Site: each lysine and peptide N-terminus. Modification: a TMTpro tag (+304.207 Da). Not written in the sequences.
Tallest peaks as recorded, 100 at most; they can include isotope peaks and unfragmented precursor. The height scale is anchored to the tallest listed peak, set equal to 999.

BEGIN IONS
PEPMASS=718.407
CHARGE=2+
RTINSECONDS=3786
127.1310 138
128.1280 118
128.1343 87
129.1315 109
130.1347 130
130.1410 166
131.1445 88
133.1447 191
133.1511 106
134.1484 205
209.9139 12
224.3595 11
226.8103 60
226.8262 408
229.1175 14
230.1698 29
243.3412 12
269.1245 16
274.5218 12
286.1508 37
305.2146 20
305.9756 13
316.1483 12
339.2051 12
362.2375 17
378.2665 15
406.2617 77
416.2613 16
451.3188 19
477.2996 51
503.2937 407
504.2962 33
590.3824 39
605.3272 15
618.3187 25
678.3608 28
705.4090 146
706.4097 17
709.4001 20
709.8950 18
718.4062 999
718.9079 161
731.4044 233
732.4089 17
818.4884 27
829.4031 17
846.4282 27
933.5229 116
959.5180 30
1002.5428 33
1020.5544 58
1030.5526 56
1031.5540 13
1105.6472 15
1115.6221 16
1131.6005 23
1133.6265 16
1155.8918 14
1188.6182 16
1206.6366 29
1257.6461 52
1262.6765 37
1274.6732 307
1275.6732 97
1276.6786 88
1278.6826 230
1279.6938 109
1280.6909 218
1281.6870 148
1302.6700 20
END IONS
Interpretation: TAIDLDSLQR
Assignment confidence: 99%
Close rivals: none
Formula: C55[13C]7H107N15[15N]2O21 | Theoretical neutral mass: 1434.8003 Da | Explained intensity: 66% | Bonds covered: 8 of 9 | Protein match: Putative adenylate cyclase (cyaA10, Q6MJU7) | Protein positions: 148-157 | Protein's organism: Bdellovibrio bacteriovorus | Precursor neutral mass: 1434.799 Da | Order not fixed by the main ion series: Q9-R10
Annotation:
718.41 → precursor++
503.29 → y4
731.40 → y6
134.15 → reporter ion
133.14 → reporter ion
130.14 → reporter ion
718.91 → precursor++ M+1
705.41 → b4
127.13 → reporter ion
130.13 → reporter ion
128.13 → reporter ion
933.52 → b6
129.13 → reporter ion
133.15 → reporter ion
131.14 → reporter ion
128.13 → reporter ion
406.26 → b1
1020.55 → b7
1030.55 → y9
477.30 → b2
590.38 → b3
286.15 → y2-NH3
504.30 → y4 M+1
1002.54 → b7-H2O
959.52 → y8
818.49 → b5
846.43 → y7
618.32 → y5
709.40 → precursor-H2O++
305.21 → cleaved tag
829.40 → y7-NH3
732.41 → y6 M+1
706.41 → b4 M+1
1133.63 → b8
416.26 → y3
1115.62 → b8-H2O
378.27 → a1
1105.65 → a8
229.12 → int(ID)
1031.55 → y9 M+1
316.15 → int(LDS)

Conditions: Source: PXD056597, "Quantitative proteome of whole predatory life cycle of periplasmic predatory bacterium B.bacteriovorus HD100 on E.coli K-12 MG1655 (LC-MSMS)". Organism: Bdellovibrio bacteriovorus HD100. Conditions of this sample: strain: HD100 and K-12 MG1655; material: cell pellet; genotype: wild type; medium: Ca/HEPES buffer. The peptides result from digestion with trypsin. The instrument in this experiment was Orbitrap Fusion Lumos.